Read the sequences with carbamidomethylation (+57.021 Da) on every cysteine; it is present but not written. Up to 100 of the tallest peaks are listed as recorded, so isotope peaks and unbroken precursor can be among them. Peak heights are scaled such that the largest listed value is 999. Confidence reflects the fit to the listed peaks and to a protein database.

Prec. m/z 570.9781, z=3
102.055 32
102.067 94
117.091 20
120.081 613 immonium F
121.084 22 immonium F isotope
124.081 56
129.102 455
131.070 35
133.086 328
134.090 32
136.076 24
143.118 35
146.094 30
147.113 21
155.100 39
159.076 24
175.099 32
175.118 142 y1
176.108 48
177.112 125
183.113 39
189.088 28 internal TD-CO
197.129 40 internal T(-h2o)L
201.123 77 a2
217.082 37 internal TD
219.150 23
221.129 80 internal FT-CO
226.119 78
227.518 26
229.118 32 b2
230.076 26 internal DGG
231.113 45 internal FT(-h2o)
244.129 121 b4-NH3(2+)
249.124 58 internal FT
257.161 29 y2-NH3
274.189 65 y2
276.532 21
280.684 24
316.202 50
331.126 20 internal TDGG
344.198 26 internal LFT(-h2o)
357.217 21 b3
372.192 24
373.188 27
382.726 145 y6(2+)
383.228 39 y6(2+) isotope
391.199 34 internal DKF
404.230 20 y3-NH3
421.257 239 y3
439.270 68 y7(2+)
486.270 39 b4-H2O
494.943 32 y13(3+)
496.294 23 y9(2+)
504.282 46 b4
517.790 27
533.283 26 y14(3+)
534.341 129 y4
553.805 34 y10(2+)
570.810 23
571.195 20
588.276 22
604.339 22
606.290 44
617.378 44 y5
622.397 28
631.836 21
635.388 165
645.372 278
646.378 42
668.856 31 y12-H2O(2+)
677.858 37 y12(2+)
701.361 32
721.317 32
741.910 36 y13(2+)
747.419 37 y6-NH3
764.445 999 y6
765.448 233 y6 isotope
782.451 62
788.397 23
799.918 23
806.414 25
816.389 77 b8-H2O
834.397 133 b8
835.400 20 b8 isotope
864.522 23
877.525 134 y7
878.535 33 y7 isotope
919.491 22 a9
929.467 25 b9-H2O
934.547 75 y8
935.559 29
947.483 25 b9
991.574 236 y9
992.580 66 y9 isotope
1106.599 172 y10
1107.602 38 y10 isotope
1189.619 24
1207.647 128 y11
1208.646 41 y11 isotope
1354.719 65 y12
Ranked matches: {"LDKFTDGGLFT(-h2o)LFVR": 0.75}
Observed mass: 1709.912 Da

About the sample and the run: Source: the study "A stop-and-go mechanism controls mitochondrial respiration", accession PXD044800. Biological source: Saccharomyces cerevisiae. The sample: material: mitochondria. Proteolytic enzyme: trypsin. Acquisition was done on Orbitrap Exploris 480.